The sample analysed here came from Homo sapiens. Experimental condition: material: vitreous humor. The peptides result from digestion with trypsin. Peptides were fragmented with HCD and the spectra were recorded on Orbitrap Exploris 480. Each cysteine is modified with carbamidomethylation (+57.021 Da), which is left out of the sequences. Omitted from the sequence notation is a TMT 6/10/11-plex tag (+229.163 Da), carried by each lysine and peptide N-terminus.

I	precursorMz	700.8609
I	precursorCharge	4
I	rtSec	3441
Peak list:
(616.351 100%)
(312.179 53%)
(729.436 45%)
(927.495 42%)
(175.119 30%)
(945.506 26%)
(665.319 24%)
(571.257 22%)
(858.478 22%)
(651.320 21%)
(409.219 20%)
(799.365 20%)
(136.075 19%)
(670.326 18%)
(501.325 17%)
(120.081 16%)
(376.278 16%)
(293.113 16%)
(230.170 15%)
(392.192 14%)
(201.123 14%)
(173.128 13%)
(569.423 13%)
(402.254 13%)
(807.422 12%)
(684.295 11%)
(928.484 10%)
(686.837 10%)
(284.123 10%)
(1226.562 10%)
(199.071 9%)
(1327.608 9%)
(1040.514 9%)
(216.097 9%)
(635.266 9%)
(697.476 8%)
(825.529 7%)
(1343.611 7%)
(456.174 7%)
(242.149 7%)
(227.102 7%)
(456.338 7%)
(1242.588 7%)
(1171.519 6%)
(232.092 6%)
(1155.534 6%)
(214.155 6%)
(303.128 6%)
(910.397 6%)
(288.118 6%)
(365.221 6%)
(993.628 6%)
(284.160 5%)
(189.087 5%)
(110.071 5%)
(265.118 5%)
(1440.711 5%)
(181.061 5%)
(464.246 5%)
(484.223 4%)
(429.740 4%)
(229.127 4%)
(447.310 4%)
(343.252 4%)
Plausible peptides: unassigned
Precursor neutral mass: 2799.414 Da